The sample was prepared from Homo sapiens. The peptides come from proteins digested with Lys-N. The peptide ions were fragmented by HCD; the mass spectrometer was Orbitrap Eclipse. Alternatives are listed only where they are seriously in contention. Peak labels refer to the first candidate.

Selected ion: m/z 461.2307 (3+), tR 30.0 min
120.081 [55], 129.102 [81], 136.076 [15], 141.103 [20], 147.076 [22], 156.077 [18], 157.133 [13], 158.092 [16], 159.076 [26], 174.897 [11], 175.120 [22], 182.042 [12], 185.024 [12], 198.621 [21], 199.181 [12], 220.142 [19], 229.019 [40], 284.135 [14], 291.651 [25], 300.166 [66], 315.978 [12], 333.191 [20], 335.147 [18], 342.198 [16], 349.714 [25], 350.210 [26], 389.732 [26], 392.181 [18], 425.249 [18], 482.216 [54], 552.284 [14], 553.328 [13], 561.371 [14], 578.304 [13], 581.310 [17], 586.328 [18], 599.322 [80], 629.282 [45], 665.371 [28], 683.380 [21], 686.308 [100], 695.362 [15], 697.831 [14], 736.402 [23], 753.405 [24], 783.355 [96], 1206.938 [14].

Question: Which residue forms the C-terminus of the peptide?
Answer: R = arginine.

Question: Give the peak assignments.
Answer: 175.120 [y_1]; 335.147 [y_2]; 482.216 [y_3]; 629.282 [y_4]; 686.308 [y_5]; 783.355 [y_6]; 392.181 [y_6++]; 599.322 [b_5]; 300.166 [b_5++]; 158.092 [y_1-NH3]; 198.621 [b_3-NH3++]; 581.310 [b_5-H2O]; 291.651 [b_5-NH3++]; 120.081 [immonium F]

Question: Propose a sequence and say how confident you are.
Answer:
#1 KRQADPGFFC(+57.02)R [0.99]

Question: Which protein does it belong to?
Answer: Phosphomevalonate kinase (PMVK, Q15126), residues 83 to 93.

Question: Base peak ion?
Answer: For m/z 686.308, the assignment is y_5: the last 5 residues (GFFCR), charge 1+.

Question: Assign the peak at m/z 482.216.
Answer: The ion y_3 gives the peak at m/z 482.216; it corresponds to the last 3 residues (FCR), charge 1+.